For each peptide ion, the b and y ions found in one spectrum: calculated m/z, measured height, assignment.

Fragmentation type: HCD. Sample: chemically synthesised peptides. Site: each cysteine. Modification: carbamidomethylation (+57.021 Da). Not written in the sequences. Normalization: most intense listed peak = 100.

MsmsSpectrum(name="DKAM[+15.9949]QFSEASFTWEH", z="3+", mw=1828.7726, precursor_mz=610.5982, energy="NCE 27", ions={156.077: (100.0, "y(1)"), 244.129: (7.0, "b(2)"), 285.119: (23.0, "y(2)"), 295.634: (4.0, "b(5)²⁺"), 360.161: (13.0, "y(5)²⁺"), 369.168: (9.0, "b(6)²⁺"), 403.677: (23.0, "y(6)²⁺"), 412.684: (20.0, "b(7)²⁺"), 439.196: (6.0, "y(7)²⁺"), 462.202: (8.0, "b(4)"), 471.199: (36.0, "y(3)"), 477.205: (19.0, "b(8)²⁺"), 503.717: (6.0, "y(8)²⁺"), 512.724: (18.0, "b(9)²⁺"), 547.233: (13.0, "y(9)²⁺"), 556.240: (13.0, "b(10)²⁺"), 572.246: (86.0, "y(4)"), 590.260: (32.0, "b(5)"), 719.315: (61.0, "y(5)"), 737.329: (35.0, "b(6)"), 806.347: (80.0, "y(6)"), 824.361: (11.0, "b(7)"), 877.384: (35.0, "y(7)"), 953.403: (36.0, "b(8)"), 1006.427: (15.0, "y(8)"), 1024.440: (12.0, "b(9)"), 1093.458: (19.0, "y(9)"), 1111.472: (7.0, "b(10)")})

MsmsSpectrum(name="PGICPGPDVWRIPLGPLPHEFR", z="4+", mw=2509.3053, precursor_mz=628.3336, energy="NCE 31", ions={155.081: (41.2, "b(2)"), 175.119: (29.4, "y(1)"), 226.119: (3.9, "y(3)²⁺"), 229.119: (9.8, "y(5)³⁺"), 268.166: (33.3, "b(3)"), 294.648: (9.8, "y(4)²⁺"), 322.187: (15.7, "y(2)"), 343.174: (76.5, "y(5)²⁺"), 428.196: (35.3, "b(4)"), 448.243: (7.8, "y(7)²⁺"), 451.230: (9.8, "y(3)"), 476.754: (7.8, "y(8)²⁺"), 525.249: (3.9, "b(5)"), 572.995: (11.8, "y(14)³⁺"), 581.822: (5.9, "y(10)²⁺"), 588.289: (23.5, "y(4)"), 618.303: (7.8, "b(11)²⁺"), 643.688: (13.7, "y(16)³⁺"), 662.695: (7.8, "y(17)³⁺"), 674.845: (25.5, "b(12)²⁺"), 685.342: (100.0, "y(5)"), 695.046: (64.7, "y(18)³⁺"), 716.415: (3.9, "y(12)²⁺"), 723.372: (3.9, "b(13)²⁺"), 748.390: (29.4, "y(19)³⁺"), 779.914: (11.8, "b(14)²⁺"), 798.426: (5.9, "y(6)"), 808.424: (82.4, "b(15)²⁺"), 856.951: (5.9, "b(16)²⁺"), 858.988: (7.8, "y(14)²⁺"), 895.478: (7.8, "y(7)"), 913.493: (13.7, "b(17)²⁺"), 952.500: (7.8, "y(8)"), 965.028: (9.8, "y(16)²⁺"), 993.539: (19.6, "y(17)²⁺"), 1042.065: (23.5, "y(18)²⁺"), 1079.498: (3.9, "b(10)")})

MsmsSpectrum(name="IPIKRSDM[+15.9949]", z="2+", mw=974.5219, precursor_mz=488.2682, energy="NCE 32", ions={166.053: (3.0, "y(1)"), 211.144: (8.0, "b(2)"), 383.200: (4.0, "y(6)²⁺"), 405.745: (3.0, "b(7)²⁺"), 431.726: (100.0, "y(7)²⁺"), 524.213: (5.0, "y(4)"), 652.308: (24.0, "y(5)"), 765.392: (18.0, "y(6)"), 862.445: (18.0, "y(7)")})

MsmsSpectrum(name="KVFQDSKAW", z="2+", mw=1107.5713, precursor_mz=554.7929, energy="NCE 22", ions={205.097: (66.7, "y(1)"), 276.134: (66.7, "y(2)"), 452.748: (100.0, "b(8)²⁺"), 491.261: (33.3, "y(4)"), 618.325: (66.7, "b(5)"), 833.452: (66.7, "b(7)"), 881.415: (100.0, "y(7)"), 904.489: (66.7, "b(8)"), 980.484: (66.7, "y(8)")})

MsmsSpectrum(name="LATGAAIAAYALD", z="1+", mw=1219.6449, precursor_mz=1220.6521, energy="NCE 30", ions={185.128: (10.0, "b(2)"), 414.235: (43.0, "b(5)"), 485.272: (100.0, "b(6)"), 598.356: (40.0, "b(7)"), 669.393: (46.0, "b(8)"), 740.430: (37.0, "b(9)"), 903.493: (18.0, "b(10)"), 974.531: (12.0, "b(11)")})

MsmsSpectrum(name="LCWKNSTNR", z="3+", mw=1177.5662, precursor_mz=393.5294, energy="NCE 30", ions={175.119: (16.0, "y(1)"), 274.122: (12.0, "b(2)"), 289.162: (12.0, "y(2)"), 351.673: (7.0, "b(5)²⁺"), 360.193: (18.0, "y(6)²⁺"), 390.210: (14.0, "y(3)"), 453.233: (15.0, "y(7)²⁺"), 477.242: (43.0, "y(4)"), 533.248: (43.0, "y(8)²⁺"), 591.284: (100.0, "y(5)"), 702.339: (11.0, "b(5)"), 719.379: (59.0, "y(6)"), 905.459: (3.0, "y(7)")})

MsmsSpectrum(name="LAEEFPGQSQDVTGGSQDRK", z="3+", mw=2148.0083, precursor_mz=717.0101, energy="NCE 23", ions={185.128: (13.0, "b(2)"), 303.214: (2.0, "y(2)"), 314.171: (6.0, "b(3)"), 443.214: (9.0, "b(4)"), 590.282: (13.0, "b(5)"), 639.308: (3.0, "y(12)²⁺"), 731.848: (5.0, "y(14)²⁺"), 780.374: (100.0, "y(15)²⁺"), 848.422: (1.0, "y(8)"), 853.908: (26.0, "y(16)²⁺"), 918.430: (18.0, "y(17)²⁺"), 982.951: (29.0, "y(18)²⁺"), 1018.469: (9.0, "y(19)²⁺")})

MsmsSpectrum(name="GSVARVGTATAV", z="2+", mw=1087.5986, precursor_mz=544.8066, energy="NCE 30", ions={118.086: (48.9, "y(1)"), 145.061: (11.1, "b(2)"), 189.123: (92.2, "y(2)"), 244.129: (23.3, "b(3)"), 290.171: (15.6, "y(3)"), 361.208: (8.9, "y(4)"), 400.225: (16.7, "b(9)²⁺"), 450.749: (40.0, "b(10)²⁺"), 471.267: (25.6, "b(5)"), 486.267: (18.9, "b(11)²⁺"), 570.336: (12.2, "b(6)"), 728.405: (22.2, "b(8)"), 774.447: (13.3, "y(8)"), 799.442: (78.9, "b(9)"), 845.484: (35.5, "y(9)"), 900.490: (100.0, "b(10)"), 971.527: (64.5, "b(11)")})